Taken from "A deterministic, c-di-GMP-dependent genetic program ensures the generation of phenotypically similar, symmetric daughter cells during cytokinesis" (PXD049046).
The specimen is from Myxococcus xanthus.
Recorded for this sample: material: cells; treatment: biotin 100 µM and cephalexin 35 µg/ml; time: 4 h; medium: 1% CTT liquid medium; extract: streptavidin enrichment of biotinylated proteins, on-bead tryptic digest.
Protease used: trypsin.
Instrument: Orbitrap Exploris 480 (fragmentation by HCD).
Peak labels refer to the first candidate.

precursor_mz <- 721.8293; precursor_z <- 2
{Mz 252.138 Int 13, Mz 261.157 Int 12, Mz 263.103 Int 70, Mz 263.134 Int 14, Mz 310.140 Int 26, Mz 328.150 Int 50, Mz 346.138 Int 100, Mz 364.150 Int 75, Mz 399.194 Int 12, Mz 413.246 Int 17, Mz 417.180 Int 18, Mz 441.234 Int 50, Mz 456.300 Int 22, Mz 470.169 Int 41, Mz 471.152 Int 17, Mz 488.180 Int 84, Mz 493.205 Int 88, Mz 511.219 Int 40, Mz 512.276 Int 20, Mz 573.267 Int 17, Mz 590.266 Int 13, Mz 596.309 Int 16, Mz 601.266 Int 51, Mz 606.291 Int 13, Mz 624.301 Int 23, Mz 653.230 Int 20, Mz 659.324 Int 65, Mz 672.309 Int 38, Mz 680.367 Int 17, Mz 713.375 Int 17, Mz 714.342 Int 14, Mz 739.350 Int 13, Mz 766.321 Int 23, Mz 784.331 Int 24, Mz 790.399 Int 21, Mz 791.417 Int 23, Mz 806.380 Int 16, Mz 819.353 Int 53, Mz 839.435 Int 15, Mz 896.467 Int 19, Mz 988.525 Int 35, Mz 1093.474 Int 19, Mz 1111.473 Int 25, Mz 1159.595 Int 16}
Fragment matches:
y6: 659.324
y7: 819.353
b2: 263.103
b3: 364.150
b4: 511.219
b5: 624.301
b6: 784.331
b9: 1111.473
b3-H2O: 346.138
b4-H2O: 493.205
b5-H2O: 606.291
b6-H2O: 766.321
b9-H2O: 1093.474
a5: 596.309
int. FI: 261.157
int. PTE-H2O: 310.140
int. PTE: 328.150
int. PTEI: 441.234
int. C[Carbamidomethyl]PTE: 488.180
Candidate sequences:
1. DFTFIC[Carbamidomethyl]PTEIAE (0.99)
Mods: carbamidomethylation on C6
Mass error: +0.4 ppm
Share of listed intensity explained: 62%
Backbone bonds with an ion: 6 of 11
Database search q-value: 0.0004
Neutral mass: 1441.644 Da